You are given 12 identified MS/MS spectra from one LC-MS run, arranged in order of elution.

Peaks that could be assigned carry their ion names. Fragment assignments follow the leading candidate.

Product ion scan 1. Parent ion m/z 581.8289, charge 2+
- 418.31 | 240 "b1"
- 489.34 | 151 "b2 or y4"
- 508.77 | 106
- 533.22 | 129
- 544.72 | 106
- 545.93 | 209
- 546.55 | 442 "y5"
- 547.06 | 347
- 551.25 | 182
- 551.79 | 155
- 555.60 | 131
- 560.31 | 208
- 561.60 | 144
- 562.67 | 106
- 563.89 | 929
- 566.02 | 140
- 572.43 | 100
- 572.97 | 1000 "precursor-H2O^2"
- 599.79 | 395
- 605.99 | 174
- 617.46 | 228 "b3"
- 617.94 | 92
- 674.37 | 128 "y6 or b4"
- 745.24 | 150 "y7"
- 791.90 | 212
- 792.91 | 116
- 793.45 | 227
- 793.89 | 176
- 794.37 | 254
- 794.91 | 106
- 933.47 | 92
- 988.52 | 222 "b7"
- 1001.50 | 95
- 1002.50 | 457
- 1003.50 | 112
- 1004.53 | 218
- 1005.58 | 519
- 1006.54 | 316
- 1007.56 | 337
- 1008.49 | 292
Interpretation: (tmtpro)-LAQGGQER
Probability correct: 0.98
Chemical formula: C42[13C]7H84N14[15N]2O16
Matched intensity: 26%
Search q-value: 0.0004
Protein: Serine/threonine-protein kinase PknG (KY5_2808, A0A291Q8I0)
Position in protein: 818-825
Measured neutral mass: 1161.643 Da

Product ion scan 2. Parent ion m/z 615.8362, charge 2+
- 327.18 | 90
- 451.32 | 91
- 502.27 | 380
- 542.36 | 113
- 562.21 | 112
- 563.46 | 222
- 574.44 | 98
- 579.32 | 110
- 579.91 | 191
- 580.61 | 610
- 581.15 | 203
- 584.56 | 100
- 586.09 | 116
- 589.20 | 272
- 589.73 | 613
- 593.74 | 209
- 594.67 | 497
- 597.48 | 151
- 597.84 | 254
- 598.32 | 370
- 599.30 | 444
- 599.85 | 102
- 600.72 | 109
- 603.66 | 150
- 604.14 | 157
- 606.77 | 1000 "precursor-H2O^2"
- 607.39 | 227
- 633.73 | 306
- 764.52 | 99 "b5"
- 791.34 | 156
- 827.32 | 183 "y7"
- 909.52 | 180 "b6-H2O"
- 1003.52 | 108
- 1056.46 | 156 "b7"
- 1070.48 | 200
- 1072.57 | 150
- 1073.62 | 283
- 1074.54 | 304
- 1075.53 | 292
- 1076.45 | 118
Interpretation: (tmtpro)-VTTASYER
Probability correct: 0.90
Chemical formula: C47[13C]7H88N12[15N]2O18
Matched intensity: 17%
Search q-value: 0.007
Protein: Aminopeptidase N (KY5_2765, A0A291Q8I6)
Position in protein: 292-299
Measured neutral mass: 1229.658 Da

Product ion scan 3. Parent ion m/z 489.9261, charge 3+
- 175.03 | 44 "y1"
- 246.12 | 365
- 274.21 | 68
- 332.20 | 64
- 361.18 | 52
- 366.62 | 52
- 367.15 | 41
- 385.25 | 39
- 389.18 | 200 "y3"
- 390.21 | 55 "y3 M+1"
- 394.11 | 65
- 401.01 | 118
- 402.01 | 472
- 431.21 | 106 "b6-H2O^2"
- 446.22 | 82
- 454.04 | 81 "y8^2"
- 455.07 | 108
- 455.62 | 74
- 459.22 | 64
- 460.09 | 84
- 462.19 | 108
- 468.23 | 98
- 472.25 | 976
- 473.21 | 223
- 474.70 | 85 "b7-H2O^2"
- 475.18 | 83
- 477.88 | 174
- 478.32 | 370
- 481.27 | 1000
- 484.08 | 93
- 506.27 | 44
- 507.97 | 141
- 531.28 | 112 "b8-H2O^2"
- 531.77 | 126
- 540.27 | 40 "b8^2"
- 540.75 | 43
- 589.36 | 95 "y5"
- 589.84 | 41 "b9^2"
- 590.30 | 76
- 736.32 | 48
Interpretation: (tmtpro)-EAGTSESIVDR
Probability correct: 0.90
Chemical formula: C54[13C]7H103N15[15N]2O24
Matched intensity: 14%
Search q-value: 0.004
Protein: Gamma-glutamyl phosphate reductase (proA, A0A291Q8B3)
Position in protein: 69-79
Measured neutral mass: 1466.756 Da

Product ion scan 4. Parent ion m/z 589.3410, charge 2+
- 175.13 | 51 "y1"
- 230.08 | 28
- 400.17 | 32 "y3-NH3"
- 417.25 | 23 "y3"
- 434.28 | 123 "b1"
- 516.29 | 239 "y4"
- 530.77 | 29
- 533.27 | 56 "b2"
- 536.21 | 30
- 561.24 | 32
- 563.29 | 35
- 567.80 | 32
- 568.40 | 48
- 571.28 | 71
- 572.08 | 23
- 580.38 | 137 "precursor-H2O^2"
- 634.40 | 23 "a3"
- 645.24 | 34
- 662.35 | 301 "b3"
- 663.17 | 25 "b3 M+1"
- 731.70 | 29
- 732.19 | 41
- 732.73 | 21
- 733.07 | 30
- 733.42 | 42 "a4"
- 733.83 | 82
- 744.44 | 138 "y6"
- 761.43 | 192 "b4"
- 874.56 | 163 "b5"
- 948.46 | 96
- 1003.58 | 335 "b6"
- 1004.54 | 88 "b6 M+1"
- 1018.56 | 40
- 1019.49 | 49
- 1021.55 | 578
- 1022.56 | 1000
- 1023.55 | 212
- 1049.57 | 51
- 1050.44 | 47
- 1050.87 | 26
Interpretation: (tmtpro)-EVEVLER
Probability correct: 0.99
Chemical formula: C45[13C]7H89N11[15N]2O17
Matched intensity: 43%
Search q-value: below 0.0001
Protein: PKS cyclase/dehydratase (KY5_6666c, A0A291QJP1)
Position in protein: 37-43
Measured neutral mass: 1176.667 Da

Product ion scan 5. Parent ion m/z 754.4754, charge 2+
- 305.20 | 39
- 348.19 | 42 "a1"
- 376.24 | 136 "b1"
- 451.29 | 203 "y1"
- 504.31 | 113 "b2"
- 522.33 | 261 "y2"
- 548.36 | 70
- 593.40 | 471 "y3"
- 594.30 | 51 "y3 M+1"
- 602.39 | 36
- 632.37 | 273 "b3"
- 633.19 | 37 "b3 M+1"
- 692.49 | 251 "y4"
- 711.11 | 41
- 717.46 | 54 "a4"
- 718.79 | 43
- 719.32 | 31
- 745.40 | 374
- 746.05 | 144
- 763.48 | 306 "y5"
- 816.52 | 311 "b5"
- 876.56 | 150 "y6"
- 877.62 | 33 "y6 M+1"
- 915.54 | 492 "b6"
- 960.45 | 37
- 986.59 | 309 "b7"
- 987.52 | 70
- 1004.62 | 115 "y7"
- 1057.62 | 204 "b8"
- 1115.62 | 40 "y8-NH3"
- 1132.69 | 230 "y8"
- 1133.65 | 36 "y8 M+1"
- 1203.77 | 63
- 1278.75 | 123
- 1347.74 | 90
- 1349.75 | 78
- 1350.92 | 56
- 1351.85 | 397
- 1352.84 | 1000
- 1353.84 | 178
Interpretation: (tmtpro)-AQQIAVAAK(tmtpro)
Probability correct: 0.99
Chemical formula: C55[13C]14H120N14[15N]4O18
Matched intensity: 59%
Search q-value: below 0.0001
Protein: Peptidoglycan-binding protein (KY5_1652c, A0A291Q4H4)
Position in protein: 89-97
Measured neutral mass: 1506.936 Da

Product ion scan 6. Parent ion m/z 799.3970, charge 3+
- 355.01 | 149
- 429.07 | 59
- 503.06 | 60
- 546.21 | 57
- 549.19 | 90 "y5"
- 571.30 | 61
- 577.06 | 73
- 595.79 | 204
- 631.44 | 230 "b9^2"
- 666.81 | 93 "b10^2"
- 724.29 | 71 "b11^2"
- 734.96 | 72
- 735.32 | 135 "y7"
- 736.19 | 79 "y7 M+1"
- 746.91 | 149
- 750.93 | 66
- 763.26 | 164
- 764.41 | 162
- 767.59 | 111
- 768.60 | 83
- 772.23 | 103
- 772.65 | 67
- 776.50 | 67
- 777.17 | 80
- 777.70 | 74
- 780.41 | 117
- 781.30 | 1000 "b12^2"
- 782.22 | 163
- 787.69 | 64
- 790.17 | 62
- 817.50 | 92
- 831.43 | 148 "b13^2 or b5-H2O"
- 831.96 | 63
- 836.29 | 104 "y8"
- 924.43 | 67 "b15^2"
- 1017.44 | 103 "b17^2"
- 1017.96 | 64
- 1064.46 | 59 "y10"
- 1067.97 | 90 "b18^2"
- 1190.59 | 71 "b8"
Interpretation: (tmtpro)-VNDTDELVAADLTDADATSR
Probability correct: 0.90
Chemical formula: C92[13C]7H163N25[15N]2O41
Matched intensity: 49%
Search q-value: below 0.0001
Protein: Nucleoside-diphosphate-sugar epimerase (KY5_6648, A0A291QJI3)
Position in protein: 37-56
Measured neutral mass: 2395.169 Da

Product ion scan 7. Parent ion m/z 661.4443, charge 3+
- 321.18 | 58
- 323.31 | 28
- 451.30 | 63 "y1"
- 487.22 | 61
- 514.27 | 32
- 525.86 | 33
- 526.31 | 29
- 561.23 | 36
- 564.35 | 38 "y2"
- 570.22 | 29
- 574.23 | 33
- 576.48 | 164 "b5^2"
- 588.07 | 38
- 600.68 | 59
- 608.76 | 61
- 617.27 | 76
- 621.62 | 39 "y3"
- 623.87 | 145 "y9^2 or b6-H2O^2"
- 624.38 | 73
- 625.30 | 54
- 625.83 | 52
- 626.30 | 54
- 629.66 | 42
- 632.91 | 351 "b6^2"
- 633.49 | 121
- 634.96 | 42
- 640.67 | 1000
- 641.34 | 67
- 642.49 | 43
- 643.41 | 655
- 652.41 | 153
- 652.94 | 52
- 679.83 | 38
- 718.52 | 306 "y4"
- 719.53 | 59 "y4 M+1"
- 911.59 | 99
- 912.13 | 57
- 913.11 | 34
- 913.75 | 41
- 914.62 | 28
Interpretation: (tmtpro)-K(tmtpro)VTLTIPGLK(tmtpro)
Probability correct: 0.99
Chemical formula: C74[13C]21H167N15[15N]6O22
Matched intensity: 26%
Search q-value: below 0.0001
Protein: Putative large multi-functional protein (KY5_0679, A0A291Q2I4)
Position in protein: 615-624
Measured neutral mass: 1981.311 Da

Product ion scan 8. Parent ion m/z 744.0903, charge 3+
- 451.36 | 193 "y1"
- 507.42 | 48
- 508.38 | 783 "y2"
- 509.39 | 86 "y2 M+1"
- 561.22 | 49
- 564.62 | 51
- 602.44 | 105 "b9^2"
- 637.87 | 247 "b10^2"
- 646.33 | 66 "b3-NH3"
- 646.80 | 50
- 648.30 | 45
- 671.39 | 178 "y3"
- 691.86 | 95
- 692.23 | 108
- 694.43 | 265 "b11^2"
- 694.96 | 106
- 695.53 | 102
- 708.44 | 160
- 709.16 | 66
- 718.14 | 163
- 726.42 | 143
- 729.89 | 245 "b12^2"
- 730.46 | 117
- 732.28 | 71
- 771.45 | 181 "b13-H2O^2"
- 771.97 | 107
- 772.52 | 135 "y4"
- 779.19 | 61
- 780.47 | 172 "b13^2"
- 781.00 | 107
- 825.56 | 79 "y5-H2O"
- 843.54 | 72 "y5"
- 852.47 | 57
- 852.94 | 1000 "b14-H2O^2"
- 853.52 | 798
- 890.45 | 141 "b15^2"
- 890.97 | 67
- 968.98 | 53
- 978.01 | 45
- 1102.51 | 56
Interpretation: (tmtpro)-DENGTVVLAAIATYGK(tmtpro)
Probability correct: 0.90
Chemical formula: C87[13C]14H166N20[15N]4O31
Matched intensity: 59%
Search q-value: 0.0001
Protein: 4-hydroxyphenylpyruvate dioxygenase (KY5_3070c, A0A291Q949)
Position in protein: 136-151
Measured neutral mass: 2229.249 Da

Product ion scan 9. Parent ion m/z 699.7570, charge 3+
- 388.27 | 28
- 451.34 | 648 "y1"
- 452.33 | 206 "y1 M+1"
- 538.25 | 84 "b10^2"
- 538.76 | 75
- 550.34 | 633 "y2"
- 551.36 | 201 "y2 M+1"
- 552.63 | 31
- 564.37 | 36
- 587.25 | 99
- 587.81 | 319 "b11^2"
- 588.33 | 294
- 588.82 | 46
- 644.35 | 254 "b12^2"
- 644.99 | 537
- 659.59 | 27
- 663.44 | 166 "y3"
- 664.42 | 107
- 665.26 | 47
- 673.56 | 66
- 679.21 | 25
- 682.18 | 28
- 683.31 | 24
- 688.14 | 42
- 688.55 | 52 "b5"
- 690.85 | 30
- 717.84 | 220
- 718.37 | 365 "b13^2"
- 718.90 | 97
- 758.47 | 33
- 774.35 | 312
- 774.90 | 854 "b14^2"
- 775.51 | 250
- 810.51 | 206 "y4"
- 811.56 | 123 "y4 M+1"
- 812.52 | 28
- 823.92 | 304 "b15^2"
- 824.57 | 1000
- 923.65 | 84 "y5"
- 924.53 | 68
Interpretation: (tmtpro)-AAAAVDSGAGVLFIVK(tmtpro)
Probability correct: 0.90
Chemical formula: C84[13C]14H163N19[15N]4O26
Matched intensity: 56%
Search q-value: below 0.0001
Measured neutral mass: 2096.249 Da

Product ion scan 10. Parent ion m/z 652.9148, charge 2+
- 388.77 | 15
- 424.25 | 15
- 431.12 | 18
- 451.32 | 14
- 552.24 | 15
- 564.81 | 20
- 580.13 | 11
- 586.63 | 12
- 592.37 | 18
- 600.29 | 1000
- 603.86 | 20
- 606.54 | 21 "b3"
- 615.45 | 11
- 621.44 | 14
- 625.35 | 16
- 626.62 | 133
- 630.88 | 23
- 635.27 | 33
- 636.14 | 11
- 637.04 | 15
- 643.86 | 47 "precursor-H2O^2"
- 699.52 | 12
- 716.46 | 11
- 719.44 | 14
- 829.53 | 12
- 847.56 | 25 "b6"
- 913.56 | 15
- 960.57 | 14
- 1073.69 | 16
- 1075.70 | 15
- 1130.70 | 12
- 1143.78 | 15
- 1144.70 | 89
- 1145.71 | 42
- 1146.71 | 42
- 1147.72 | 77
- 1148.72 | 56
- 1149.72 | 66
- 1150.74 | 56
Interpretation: (tmtpro)-STLLGALLGR
Probability correct: 0.90
Chemical formula: C52[13C]7H106N14[15N]2O16
Matched intensity: 4%
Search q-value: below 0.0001
Protein: Methionine ABC transporter ATP-binding protein (KY5_7112, A0A291QJY4)
Position in protein: 393-402
Measured neutral mass: 1303.815 Da

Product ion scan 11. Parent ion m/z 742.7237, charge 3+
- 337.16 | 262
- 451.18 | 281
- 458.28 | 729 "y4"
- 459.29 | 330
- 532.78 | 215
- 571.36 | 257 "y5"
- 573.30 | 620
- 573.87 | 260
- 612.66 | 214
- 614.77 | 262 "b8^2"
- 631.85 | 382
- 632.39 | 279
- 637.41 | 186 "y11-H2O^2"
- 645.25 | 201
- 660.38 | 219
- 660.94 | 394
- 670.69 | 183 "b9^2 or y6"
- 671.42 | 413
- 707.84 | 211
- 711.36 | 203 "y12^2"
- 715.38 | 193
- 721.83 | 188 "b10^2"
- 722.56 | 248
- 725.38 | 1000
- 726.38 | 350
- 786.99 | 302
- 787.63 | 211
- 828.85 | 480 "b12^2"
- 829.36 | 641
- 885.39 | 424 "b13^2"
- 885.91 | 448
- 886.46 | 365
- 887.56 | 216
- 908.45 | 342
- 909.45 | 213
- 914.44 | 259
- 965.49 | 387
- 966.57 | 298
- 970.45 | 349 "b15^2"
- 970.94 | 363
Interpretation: (tmtpro)-DNSQGEEYLTDVLGILR
Probability correct: 0.90
Chemical formula: C90[13C]7H157N23[15N]2O34
Matched intensity: 24%
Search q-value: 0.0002
Protein: Bifunctional protein GlmU (glmU, A0ABY3WSI0)
Position in protein: 199-215
Measured neutral mass: 2225.149 Da

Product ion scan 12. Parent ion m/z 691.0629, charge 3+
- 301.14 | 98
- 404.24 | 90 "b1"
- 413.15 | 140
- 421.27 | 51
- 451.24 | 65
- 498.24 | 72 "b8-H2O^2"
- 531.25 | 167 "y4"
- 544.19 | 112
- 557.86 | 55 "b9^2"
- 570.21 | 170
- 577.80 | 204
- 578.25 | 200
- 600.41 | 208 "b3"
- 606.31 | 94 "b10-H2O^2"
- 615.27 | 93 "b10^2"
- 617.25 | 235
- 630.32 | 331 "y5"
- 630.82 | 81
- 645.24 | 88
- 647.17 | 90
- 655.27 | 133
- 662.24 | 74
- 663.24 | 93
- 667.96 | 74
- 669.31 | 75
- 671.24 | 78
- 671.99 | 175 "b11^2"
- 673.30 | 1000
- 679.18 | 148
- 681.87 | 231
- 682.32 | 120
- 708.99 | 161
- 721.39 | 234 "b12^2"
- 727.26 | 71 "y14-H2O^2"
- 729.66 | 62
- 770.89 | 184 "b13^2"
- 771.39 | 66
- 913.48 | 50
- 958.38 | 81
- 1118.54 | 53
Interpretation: (tmtpro)-VPVPTGSATDLVVDLQR
Probability correct: 0.90
Chemical formula: C85[13C]7H156N22[15N]2O29
Matched intensity: 31%
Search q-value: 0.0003
Protein: NAD-dependent glyceraldehyde-3-phosphate dehydrogenase (KY5_1871c, A0A291Q5A1)
Position in protein: 235-251
Measured neutral mass: 2070.167 Da

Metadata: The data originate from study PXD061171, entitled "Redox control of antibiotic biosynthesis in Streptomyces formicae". Species: Streptomyces formicae. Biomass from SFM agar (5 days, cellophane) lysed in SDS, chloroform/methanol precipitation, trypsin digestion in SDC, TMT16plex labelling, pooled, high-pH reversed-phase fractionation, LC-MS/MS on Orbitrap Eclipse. Recorded for this sample: material: whole-cell biomass; medium: SFM agar; time: 5 days growth. The digesting enzyme was trypsin. Instrument and fragmentation method: Orbitrap Eclipse, CID. MS2 resolution: low (0.5 m/z tolerance).